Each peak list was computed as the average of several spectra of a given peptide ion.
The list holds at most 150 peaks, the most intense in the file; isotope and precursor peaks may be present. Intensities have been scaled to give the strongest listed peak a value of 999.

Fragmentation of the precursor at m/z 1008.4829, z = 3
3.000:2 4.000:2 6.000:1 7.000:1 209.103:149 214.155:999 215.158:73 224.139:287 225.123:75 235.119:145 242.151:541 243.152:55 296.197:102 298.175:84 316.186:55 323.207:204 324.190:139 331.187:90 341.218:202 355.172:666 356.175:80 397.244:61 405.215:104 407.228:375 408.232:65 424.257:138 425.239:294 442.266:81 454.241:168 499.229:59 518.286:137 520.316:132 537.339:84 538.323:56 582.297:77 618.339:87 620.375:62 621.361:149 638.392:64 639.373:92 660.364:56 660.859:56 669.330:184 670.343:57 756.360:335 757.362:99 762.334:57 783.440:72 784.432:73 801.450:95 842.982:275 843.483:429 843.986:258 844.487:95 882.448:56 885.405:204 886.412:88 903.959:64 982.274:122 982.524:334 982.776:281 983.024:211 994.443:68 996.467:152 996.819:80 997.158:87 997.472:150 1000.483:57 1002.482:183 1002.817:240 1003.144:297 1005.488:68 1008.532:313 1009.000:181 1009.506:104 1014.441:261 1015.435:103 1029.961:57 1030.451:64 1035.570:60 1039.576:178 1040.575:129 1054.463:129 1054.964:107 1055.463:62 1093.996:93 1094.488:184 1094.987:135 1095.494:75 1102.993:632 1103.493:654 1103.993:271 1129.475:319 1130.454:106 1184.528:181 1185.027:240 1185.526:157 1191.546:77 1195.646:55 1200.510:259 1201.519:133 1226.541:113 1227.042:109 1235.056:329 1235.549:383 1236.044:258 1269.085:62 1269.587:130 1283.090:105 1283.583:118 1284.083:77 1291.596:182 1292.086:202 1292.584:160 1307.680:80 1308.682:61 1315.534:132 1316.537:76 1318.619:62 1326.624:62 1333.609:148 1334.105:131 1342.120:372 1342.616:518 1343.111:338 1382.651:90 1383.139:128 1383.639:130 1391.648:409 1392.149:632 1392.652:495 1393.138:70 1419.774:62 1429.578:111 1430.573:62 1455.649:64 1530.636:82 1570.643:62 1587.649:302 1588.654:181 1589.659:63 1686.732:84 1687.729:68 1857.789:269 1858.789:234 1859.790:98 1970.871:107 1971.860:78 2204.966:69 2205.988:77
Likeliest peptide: QIVTLTYPHIGNVGTNDADEESSQVHAQ [high, 99%]
PTMs: none
Chemical formula: C128H199N37O48
Matched intensity: 77%
Protein: Carbamoyl phosphate synthase small chain (carA, P0A6F1)
Position in protein: 51-78
Stretches of unproven order: Q1-I2, G11-N12, H26-Q28
Peak labels: 209.103: int HA; 214.155: a(2); 215.158: a(2) isotope; 224.139: b(2)-H2O; 225.123: b(2)-NH3; 235.119: int PH; 242.151: b(2); 243.152: b(2) isotope; 298.175: int TLT-H2O; 316.186: int TLT; 323.207: b(3)-H2O; 324.190: b(3)-NH3; 341.218: b(3); 355.172: y(3); 356.175: y(3) isotope; 424.257: b(4)-H2O; 425.239: b(4)-NH3; 442.266: b(4); 454.241: y(4); 499.229: int TYPH; 518.286: b(9)-H2O 2+; 537.339: b(5)-H2O; 538.323: b(5)-NH3; 582.297: y(5); 618.339: int PHIGNV; 638.392: b(6)-H2O; 639.373: b(6)-NH3; 660.364: b(12)-H2O 2+; 660.859: b(12)-H2O 2+ isotope; 669.330: y(6); 670.343: y(6) isotope; 756.360: y(7); 757.362: y(7) isotope; 801.450: b(7)-H2O; 885.405: y(8); 886.412: y(8) isotope; 903.959: b(17)-NH3 2+; 1002.482: precursor-H2O 3+; 1002.817: precursor-H2O 3+ isotope; 1003.144: precursor-H2O 3+ 2nd isotope; 1005.488: b(19) 2+; 1014.441: y(9); 1015.435: y(9) isotope; 1035.570: b(9)-H2O; 1054.463: y(20) 2+; 1054.964: y(20) 2+ isotope; 1055.463: y(20) 2+ 2nd isotope; 1093.996: y(21)-H2O 2+; 1094.488: y(21)-NH3 2+; 1094.987: y(21)-NH3 2+ isotope; 1095.494: y(21)-NH3 2+ 2nd isotope; 1102.993: y(21) 2+; 1103.493: y(21) 2+ isotope; 1103.993: y(21) 2+ 2nd isotope; 1129.475: y(10); 1184.528: y(22) 2+; 1185.027: y(22) 2+ isotope; 1185.526: y(22) 2+ 2nd isotope; 1200.510: y(11); 1201.519: y(11) isotope; 1226.541: y(23)-NH3 2+; 1227.042: y(23)-NH3 2+ isotope; 1235.056: y(23) 2+; 1235.549: y(23) 2+ isotope; 1236.044: y(23) 2+ 2nd isotope; 1283.090: y(24)-NH3 2+; 1283.583: y(24)-NH3 2+ isotope; 1284.083: y(24)-NH3 2+ 2nd isotope; 1291.596: y(24) 2+; 1292.086: y(24) 2+ isotope; 1292.584: y(24) 2+ 2nd isotope; 1315.534: y(12); 1316.537: y(12) isotope; 1326.624: b(25)-NH3 2+; 1333.609: y(25)-NH3 2+; 1334.105: y(25)-NH3 2+ isotope; 1342.120: y(25) 2+; 1342.616: y(25) 2+ isotope; 1343.111: y(25) 2+ 2nd isotope; 1382.651: y(26)-H2O 2+; 1383.139: y(26)-H2O 2+ isotope; 1383.639: y(26)-H2O 2+ 2nd isotope; 1391.648: y(26) 2+; 1392.149: y(26) 2+ isotope; 1392.652: y(26) 2+ 2nd isotope; 1393.138: y(26) 2+ 3rd isotope; 1419.774: b(13)-NH3; 1429.578: y(13); 1430.573: y(13) isotope; 1530.636: y(14); 1570.643: y(15)-NH3; 1587.649: y(15); 1588.654: y(15) isotope; 1589.659: y(15) 2nd isotope; 1686.732: y(16); 1687.729: y(16) isotope; 1857.789: y(18); 1858.789: y(18) isotope; 1859.790: y(18) 2nd isotope; 1970.871: y(19); 1971.860: y(19) isotope; 2204.966: y(21); 2205.988: y(21) isotope

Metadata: Sample organism: Escherichia coli. Fragmentation by HCD.